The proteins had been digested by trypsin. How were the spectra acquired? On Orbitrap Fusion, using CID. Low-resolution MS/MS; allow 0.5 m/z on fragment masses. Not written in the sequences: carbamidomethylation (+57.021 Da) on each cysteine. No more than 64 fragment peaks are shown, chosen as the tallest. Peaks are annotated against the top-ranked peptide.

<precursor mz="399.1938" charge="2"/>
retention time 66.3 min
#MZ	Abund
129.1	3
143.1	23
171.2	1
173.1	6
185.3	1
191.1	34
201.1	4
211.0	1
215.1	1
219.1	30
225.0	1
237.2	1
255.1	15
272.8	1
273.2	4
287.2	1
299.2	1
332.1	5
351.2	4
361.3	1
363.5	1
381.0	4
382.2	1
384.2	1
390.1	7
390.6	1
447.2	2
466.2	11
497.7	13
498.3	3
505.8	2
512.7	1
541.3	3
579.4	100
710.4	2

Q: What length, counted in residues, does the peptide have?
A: 7 residues in total.

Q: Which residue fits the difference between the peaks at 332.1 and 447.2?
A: Gap of 115.1 observed, consistent with residue mass 115.0 for aspartate (D).

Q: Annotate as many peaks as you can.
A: 351.2 y3 +GFK; 466.2 y4 +D; 579.4 y5 +L; 219.1 b2 +AM(+15.99); 332.1 b3 +L; 447.2 b4 +D; 129.1 y1-H2O; 201.1 b2-H2O; 191.1 a2; 390.1 parent-H2O++

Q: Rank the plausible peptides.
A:
  AM(+15.99)LDGFK [probable]

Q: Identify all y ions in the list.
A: y3, y4 and y5.

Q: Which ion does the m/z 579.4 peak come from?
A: The signal at m/z 579.4 is annotated y5: the last 5 residues (LDGFK), charge 1+.

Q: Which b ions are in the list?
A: b2, b3 and b4.